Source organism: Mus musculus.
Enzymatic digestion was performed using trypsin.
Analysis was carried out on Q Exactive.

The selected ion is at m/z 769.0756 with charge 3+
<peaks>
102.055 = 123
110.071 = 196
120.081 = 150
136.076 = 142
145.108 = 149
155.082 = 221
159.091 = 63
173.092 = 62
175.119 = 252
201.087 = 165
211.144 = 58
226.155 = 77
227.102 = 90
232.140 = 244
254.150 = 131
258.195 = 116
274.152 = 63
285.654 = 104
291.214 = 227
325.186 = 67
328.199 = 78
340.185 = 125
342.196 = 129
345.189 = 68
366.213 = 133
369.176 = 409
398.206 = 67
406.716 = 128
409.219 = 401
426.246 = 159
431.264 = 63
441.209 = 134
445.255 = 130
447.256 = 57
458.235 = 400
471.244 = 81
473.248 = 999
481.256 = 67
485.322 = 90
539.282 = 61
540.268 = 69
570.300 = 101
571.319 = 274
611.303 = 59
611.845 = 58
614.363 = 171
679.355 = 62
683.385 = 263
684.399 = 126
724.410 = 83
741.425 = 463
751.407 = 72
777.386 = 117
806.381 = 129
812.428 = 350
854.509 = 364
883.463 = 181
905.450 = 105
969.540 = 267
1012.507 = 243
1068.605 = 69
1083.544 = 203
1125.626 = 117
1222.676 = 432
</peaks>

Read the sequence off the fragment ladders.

The precursor appears at m/z 769.0756 with charge 3+; its neutral mass is 2304.205 Da.

Beginning at water plus a proton (19.018), read the y ions from the C-terminus:
y1 175.119: +156.101 = R
y2 232.140: +57.021 = G
y4 458.235: +226.095 = a gap (could be E + P, in either order)
y5 571.319: +113.084 = L/I
y6 684.399: +113.080 = L/I
y7 741.425: +57.026 = G
y8 854.509: +113.084 = L/I
y9 969.540: +115.031 = D
y10 1068.605: +99.065 = V
y11 1125.626: +57.021 = G
y12 1222.676: +97.050 = P
From the last y ion to the whole peptide (MH+): 1082.54 = a gap of unknown composition

b series, read from the N-terminus, beginning at a proton (1.007):
b1 274.152: +273.145 = E with the terminal +144.10
b2 345.189: +71.037 = A
b3 473.248: +128.059 = Q
b4 570.300: +97.052 = P
b5 683.385: +113.085 = L/I
b6 812.428: +129.043 = E
b7 883.463: +71.035 = A
b8 1012.507: +129.044 = E
b9 1083.544: +71.037 = A

Together the steps give (itraq4)-EAQPLEAEAPGVDLGLL[226.095]GR, with each open stretch written as its mass. Any L could be I.

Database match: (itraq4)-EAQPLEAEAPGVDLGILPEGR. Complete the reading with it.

The gap of 226.095 is PE, calculated 226.095.
The whole peptide comes to 2304.208 Da, against 2304.205 measured.

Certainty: high
Marked peaks: 175.12 = y1, 232.14 = y2, 458.24 = y4, 571.32 = y5, 684.40 = y6, 741.43 = y7, 854.51 = y8, 969.54 = y9, 1068.61 = y10, 1125.63 = y11, 1222.68 = y12, 611.85 = y12^2+, 274.15 = b1, 345.19 = b2, 473.25 = b3, 570.30 = b4, 683.39 = b5, 812.43 = b6, 883.46 = b7, 1012.51 = b8, 1083.54 = b9, 441.21 = y4-NH3, 445.26 = a3, 155.08 = internal-PG, 173.09 = internal-EA-CO, 201.09 = internal-EA, 211.14 = internal-PL, 227.10 = internal-PE, 254.15 = internal-PGV, 325.19 = internal-APGV, 340.19 = internal-PLE, 369.18 = internal-AEAP, 539.28 = internal-PGVDLG, 540.27 = internal-PLEAE, 611.30 = internal-PLEAEA, 102.06 = imm(E), 145.11 = whole tag